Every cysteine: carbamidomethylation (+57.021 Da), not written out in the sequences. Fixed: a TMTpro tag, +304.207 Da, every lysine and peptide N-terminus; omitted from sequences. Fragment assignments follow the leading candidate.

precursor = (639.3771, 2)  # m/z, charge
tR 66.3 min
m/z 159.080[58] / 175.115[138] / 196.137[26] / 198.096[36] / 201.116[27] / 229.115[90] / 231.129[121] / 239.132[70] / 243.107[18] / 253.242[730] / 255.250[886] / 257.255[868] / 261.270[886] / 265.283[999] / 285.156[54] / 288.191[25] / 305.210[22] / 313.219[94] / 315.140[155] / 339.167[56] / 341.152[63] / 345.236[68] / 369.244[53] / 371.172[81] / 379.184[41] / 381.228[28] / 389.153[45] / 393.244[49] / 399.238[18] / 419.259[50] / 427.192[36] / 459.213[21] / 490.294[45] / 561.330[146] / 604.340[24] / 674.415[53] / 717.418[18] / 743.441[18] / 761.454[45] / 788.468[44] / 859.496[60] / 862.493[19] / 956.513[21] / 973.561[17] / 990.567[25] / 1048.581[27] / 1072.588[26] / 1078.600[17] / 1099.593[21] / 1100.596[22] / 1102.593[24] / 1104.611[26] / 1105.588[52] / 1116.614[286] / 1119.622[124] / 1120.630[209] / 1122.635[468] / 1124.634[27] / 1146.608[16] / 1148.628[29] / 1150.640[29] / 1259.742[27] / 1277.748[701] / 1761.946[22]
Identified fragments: 604.340: y5; 717.418: y6; 788.468: y7; 859.496: y8; 419.259: b1; 490.294: b2; 561.330: b3; 674.415: b4; 761.454: b5; 862.493: b6; 990.567: b7; 399.238: y3-NH3; 743.441: b5-H2O; 1277.748: precursor
Best candidate: NAALSTQLR (0.90)
Mass error: -2.1 ppm
Backbone bonds with an ion: 7 of 8
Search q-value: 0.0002
Observed mass: 1276.740 Da

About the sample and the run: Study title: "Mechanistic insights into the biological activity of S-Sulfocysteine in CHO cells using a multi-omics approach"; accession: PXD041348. Species of origin: Cricetulus griseus. Sample conditions: run type: fraction series; strain: CHO-K1 GS; material: cells; extract: tryptic peptides, high pH reversed-phase fraction; fraction: fraction 3. The enzyme used for digestion was trypsin. Instrument = timsTOF Pro.